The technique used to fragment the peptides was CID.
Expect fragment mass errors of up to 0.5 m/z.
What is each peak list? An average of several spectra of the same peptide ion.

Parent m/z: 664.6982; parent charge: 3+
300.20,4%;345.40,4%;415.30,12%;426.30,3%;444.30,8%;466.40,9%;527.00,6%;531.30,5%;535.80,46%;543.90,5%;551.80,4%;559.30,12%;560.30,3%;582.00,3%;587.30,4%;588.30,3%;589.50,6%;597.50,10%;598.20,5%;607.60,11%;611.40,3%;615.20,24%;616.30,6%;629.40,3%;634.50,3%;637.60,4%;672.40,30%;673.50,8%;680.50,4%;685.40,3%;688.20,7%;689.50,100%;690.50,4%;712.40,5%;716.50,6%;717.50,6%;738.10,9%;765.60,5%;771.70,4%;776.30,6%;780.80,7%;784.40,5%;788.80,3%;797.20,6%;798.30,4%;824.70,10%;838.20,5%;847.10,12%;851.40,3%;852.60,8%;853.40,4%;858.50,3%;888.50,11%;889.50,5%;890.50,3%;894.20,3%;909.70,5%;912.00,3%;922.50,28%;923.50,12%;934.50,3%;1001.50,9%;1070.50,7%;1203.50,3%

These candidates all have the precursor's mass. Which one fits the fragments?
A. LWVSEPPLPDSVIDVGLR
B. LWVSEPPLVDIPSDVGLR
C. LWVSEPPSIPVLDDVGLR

(A)

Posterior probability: 99%
Annotated peaks: 300.20 -> b2, 426.30 -> y4-H2O, 444.30 -> y4, 535.80 -> y10^2+, 559.30 -> y5, 560.30 -> y5 13C, 611.40 -> b11^2+, 615.20 -> b5, 616.30 -> b5 13C, 672.40 -> y6, 673.50 -> y6 13C, 689.50 -> y13^2+, 712.40 -> b6, 717.50 -> b13^2+, 824.70 -> b15^2+, 847.10 -> y16^2+, 858.50 -> y8, 922.50 -> b8, 923.50 -> b8 13C, 1001.50 -> b9-H2O, 1070.50 -> y10